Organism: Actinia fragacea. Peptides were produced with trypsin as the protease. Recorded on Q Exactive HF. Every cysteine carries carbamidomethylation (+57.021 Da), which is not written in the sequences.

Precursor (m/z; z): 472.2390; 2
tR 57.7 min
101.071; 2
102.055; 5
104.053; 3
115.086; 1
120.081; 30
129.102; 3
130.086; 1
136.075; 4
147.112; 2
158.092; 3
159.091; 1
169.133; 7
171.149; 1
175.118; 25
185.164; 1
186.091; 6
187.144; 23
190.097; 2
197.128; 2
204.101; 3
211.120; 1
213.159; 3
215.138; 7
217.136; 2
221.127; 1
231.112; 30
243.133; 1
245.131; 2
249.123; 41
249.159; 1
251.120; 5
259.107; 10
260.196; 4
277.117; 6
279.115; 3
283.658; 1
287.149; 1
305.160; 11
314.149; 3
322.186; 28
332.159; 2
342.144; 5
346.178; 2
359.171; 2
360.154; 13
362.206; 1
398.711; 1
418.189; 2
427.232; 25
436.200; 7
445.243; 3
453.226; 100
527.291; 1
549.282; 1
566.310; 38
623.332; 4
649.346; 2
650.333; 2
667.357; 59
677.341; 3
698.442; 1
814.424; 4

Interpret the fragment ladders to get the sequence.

The precursor at m/z 472.2390, charge 2+, has a neutral mass of 942.463 Da.

The y series goes from the C-terminus, and its starting value is water plus a proton (19.018):
y1 175.118: +156.100 = R
y2 322.186: +147.068 = F
y3 453.226: +131.040 = M
y4 566.310: +113.084 = L/I
y5 667.357: +101.047 = T
y6 814.424: +147.067 = F
Delta (MH+ - last y): 129.05 = E

Peptide matched to the spectrum: EFTIMFR, computed mass 942.463 Da. The masses do not tell L from I, so that choice is not read from the ladders.

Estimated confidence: 0.99
Peak assignments: 175.118 [y1], 322.186 [y2], 453.226 [y3], 566.310 [y4], 283.658 [y4^2], 667.357 [y5], 814.424 [y6], 277.117 [b2], 158.092 [y1-17], 305.160 [y2-17], 436.200 [y3-17], 549.282 [y4-17], 649.346 [y5-18], 650.333 [y5-17], 398.711 [y6-18^2], 259.107 [b2-18], 360.154 [b3-18], 102.055 [a1], 249.123 [a2], 187.144 [TI-28 internal], 197.128 [TI-18 internal], 215.138 [TI internal], 217.136 [IM-28 internal], 245.131 [IM internal], 251.120 [MF-28 internal], 279.115 [MF internal], 346.178 [TIM internal], 362.206 [FTI internal], 104.053 [immonium M], 120.081 [immonium F]